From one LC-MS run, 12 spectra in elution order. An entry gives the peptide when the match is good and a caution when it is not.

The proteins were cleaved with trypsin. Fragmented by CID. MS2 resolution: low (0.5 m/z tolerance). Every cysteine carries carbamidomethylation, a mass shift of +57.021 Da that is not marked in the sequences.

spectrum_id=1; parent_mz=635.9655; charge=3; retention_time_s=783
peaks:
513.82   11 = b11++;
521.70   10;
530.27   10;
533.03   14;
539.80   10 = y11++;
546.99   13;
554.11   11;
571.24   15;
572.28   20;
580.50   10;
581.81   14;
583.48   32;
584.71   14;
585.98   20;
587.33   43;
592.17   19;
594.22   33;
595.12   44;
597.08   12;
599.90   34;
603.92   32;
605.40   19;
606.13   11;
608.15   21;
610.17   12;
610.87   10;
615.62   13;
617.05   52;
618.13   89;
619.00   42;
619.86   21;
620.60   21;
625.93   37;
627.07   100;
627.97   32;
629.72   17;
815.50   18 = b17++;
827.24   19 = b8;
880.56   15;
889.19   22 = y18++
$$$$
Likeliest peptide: KPNATEADAAGSSGDKEEK as its M+1 isotope, 0.60; something else, 0.40

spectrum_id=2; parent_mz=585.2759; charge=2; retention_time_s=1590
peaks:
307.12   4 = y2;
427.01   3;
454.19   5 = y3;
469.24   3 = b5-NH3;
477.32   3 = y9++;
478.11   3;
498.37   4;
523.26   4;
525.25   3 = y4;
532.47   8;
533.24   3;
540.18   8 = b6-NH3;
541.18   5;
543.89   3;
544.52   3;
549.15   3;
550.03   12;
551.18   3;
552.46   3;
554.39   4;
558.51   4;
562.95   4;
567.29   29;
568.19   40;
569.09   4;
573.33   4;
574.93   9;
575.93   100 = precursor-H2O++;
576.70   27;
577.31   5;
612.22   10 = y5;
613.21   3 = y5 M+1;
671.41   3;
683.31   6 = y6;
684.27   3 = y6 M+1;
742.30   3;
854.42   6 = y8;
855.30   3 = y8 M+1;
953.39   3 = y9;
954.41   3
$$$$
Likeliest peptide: QSVGNASAFCK as its M+1 isotope, 0.99

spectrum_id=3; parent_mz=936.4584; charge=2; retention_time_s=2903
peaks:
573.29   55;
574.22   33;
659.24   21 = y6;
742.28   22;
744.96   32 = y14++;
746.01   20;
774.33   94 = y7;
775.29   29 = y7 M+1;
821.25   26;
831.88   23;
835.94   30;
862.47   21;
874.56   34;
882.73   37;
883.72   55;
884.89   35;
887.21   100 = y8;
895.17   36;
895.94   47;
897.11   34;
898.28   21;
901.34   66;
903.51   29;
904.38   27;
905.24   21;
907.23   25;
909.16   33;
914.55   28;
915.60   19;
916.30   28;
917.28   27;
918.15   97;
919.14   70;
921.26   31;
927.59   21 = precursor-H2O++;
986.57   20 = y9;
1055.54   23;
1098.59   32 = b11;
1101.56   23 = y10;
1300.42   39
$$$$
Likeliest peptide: AQALDSNADVIN[+0.9840]GQIDAR, 0.80; something else, 0.20

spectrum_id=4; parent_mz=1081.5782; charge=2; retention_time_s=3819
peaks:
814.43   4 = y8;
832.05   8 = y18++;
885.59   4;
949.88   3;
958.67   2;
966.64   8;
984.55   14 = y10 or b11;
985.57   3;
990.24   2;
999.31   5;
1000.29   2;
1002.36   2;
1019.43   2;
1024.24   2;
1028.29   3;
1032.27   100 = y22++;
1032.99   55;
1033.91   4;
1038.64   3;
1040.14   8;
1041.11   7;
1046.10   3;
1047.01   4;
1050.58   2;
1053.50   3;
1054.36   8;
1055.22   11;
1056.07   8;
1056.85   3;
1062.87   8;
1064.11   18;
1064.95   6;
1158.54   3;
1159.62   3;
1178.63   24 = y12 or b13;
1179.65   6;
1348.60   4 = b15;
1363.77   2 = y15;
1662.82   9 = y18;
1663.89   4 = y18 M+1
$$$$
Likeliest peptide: VMVGLPTTGGAPPVAPVEEAAKA, 0.90

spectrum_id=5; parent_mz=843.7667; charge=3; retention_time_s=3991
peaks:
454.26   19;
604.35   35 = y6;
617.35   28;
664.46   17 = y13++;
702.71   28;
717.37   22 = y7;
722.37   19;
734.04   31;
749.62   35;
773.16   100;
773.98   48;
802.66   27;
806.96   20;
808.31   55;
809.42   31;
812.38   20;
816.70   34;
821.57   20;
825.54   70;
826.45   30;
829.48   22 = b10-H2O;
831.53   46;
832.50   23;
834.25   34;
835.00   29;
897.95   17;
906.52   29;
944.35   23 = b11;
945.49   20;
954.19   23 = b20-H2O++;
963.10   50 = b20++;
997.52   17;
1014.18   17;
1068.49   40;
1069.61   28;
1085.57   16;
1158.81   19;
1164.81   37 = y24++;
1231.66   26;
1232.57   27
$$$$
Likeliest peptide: SIDGGAAAGFPEKPEEAALIGLETGK as its M+1 isotope, 0.60; something else, 0.40

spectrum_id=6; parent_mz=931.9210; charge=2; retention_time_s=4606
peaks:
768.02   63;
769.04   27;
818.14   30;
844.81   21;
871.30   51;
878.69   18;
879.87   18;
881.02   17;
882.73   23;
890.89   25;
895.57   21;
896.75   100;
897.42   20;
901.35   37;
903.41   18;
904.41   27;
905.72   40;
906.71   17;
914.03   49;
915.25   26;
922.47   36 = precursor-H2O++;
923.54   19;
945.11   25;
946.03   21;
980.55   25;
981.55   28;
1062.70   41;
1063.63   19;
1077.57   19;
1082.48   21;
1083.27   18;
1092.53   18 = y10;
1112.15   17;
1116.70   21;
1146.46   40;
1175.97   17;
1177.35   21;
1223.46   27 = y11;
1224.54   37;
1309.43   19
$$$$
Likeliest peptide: YNDFVMSEDIEGLMAK as its M+1 isotope, 0.60; something else, 0.40

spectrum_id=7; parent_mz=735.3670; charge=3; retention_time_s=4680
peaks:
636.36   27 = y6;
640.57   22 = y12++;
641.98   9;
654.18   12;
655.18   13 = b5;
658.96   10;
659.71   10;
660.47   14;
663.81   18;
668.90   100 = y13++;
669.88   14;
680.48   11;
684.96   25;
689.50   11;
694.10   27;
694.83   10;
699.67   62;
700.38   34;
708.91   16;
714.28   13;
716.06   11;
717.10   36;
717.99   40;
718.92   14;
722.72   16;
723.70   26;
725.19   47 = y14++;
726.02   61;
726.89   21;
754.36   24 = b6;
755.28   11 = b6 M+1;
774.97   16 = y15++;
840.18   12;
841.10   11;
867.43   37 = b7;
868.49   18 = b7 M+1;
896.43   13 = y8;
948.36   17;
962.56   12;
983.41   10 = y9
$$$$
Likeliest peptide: YFNVMVLGPAQSPYEGGVFK as its M+1 isotope, 0.90

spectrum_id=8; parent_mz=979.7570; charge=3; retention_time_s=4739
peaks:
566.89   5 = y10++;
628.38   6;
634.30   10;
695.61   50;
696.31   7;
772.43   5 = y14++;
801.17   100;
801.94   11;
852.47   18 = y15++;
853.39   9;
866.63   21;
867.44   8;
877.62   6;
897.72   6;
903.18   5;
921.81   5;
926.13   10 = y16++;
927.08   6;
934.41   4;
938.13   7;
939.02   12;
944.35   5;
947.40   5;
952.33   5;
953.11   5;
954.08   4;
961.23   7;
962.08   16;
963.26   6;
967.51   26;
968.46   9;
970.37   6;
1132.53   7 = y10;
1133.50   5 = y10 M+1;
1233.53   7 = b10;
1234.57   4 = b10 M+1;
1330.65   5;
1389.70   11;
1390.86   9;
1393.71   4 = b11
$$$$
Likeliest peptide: VQNNEDWSLFCPNEAPGLADCWGEK as its M+1 isotope, 0.60; something else, 0.40

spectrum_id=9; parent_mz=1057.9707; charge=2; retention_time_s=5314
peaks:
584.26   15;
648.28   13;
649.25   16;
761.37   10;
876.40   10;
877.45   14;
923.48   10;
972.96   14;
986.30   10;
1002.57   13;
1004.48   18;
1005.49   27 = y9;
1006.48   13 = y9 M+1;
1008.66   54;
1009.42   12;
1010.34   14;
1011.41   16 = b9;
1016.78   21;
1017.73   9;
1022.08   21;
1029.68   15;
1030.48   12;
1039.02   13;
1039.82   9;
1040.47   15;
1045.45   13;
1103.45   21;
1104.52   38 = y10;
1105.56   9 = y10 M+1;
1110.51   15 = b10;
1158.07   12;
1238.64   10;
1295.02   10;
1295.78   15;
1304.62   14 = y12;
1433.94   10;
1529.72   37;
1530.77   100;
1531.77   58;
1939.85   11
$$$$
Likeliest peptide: N[+0.9840]YGVTCDAEVLDMLDTAAR, 0.45; something else, 0.55

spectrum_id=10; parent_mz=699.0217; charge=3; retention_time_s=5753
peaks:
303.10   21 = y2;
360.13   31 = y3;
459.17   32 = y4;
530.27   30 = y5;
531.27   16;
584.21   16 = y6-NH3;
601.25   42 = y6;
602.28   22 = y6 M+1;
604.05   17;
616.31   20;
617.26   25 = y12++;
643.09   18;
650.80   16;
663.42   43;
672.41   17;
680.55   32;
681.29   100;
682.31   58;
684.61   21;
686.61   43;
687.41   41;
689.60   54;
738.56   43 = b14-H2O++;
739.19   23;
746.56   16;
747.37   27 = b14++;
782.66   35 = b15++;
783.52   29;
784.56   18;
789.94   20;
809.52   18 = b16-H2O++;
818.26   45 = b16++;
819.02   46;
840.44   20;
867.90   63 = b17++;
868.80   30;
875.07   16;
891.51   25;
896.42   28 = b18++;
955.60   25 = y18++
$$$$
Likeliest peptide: ALEGEFVDAFAETLAAVGQR as its M+1 isotope, 0.90

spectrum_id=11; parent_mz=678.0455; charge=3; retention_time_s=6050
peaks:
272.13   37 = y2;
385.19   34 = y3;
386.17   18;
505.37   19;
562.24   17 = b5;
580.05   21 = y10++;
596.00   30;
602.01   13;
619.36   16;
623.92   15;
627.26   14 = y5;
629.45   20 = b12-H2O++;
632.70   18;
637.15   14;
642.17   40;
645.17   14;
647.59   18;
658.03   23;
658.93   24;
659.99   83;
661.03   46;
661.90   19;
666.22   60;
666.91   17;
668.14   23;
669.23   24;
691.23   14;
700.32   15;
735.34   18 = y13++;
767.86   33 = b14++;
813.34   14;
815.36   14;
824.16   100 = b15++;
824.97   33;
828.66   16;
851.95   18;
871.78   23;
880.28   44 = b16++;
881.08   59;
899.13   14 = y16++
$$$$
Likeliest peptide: YALTITPLAMSLEELLPR as its M+1 isotope, 0.80; something else, 0.20

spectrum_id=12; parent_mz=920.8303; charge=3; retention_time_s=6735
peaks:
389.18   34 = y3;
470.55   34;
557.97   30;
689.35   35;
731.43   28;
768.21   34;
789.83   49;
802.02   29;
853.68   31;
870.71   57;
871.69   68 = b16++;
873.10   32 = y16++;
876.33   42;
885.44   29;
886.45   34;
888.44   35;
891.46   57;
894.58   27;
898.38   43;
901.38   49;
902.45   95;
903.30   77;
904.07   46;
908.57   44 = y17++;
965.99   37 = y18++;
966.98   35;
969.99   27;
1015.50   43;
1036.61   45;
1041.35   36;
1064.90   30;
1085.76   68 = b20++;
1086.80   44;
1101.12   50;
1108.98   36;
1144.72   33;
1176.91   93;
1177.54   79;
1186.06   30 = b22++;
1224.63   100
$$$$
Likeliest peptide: TLEEELIDAGLNTQTISELVTVITR as its M+2 isotope, 0.60; something else, 0.40